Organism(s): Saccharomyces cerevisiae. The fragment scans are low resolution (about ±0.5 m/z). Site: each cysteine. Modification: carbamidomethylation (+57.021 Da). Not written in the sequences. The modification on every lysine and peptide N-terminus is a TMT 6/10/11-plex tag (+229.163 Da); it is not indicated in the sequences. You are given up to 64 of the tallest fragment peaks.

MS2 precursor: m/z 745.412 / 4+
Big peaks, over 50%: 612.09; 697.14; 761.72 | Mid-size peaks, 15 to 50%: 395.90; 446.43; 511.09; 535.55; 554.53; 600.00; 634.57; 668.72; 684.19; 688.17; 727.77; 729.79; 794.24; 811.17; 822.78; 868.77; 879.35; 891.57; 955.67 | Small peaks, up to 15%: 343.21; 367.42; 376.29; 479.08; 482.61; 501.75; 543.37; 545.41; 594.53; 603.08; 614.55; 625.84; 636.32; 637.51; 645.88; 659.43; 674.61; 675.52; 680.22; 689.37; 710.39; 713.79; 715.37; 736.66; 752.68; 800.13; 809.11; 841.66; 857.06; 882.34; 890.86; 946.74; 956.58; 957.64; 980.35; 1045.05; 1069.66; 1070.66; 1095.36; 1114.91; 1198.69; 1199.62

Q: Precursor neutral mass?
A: M = (m/z − 1.00728) × 4 = 2977.619 Da.

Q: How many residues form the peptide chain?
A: A total of 21 residues.

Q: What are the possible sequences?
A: ISLAINDIECVEGIDSETGKK 0.99

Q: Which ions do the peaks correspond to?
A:
b1: 343.21
y2^2: 367.42
y1: 376.29
y3^2: 395.90
y4^2: 446.43
y5^2: 511.09
b3: 543.37
y6^2: 554.53
y12^3: 594.53
b9^2: 600.00
y7^2: 612.09
b4: 614.55
y13^3: 637.51
y8^2: 668.72
b10^2: 680.22
y9^2: 697.14
b11^2: 729.79
y10-H2O^2: 752.68
y10^2: 761.72
b12^2: 794.24
y11^2: 811.17
b13^2: 822.78
b6: 841.66
b14^2: 879.35
y12^2: 890.86
y4: 891.57
y13^2: 955.67
b16^2: 980.35
b8 or y15^2: 1069.66
b18^2: 1095.36
b9: 1198.69
b9+i: 1199.62

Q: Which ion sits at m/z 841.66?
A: m/z 841.66 corresponds to b6, i.e. the first 6 residues (ISLAIN), charge 1+.

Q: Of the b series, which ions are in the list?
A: b1, b3, b4, b6, b9, b10, b11, b12, b13, b14, b16 and b18.

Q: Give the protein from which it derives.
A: Outer spore wall assembly protein SHE10 (SHE10, P53075), residues 334 to 354.